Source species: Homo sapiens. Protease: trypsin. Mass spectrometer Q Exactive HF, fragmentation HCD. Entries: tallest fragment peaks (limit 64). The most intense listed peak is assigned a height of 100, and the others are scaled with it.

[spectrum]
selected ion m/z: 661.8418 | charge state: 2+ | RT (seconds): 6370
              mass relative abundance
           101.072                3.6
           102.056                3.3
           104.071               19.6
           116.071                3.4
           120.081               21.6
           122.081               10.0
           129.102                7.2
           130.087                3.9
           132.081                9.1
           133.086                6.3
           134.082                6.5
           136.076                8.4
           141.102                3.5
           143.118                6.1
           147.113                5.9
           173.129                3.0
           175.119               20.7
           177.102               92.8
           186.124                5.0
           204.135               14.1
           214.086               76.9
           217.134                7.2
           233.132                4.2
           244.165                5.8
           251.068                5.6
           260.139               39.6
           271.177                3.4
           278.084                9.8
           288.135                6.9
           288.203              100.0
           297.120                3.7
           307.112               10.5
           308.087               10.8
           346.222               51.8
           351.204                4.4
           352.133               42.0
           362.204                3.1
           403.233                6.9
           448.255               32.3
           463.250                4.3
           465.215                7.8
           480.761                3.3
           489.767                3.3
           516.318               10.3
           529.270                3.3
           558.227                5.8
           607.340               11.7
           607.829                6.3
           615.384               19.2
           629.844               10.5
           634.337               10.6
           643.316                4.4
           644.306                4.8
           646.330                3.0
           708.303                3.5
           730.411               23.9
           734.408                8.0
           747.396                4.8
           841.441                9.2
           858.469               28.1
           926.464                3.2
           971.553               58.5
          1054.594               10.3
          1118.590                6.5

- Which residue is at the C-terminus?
  Arginine, R.

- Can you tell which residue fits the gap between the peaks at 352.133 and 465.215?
  A difference of 113.082 is observed; it matches leucine or isoleucine (L/I), residue mass 113.084.

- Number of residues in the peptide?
  It has 10 residues.

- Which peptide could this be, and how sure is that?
  [Carbamidomethyl]-FM[Oxidation]LQDVLDLR (probable)

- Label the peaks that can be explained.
  101.072 immonium Q
120.081 immonium F
175.119 y1
177.102 a1
271.177 y2-NH3
288.135 b2-CH4SO
288.203 y2
352.133 b2
403.233 y3
465.215 b3
516.318 y4
615.384 y5
629.844 parent-CH4SO++
644.306 b5-CH4SO
708.303 b5
730.411 y6
841.441 y7-NH3
858.469 y7
971.553 y8
1054.594 y9-CH4SO
1118.590 y9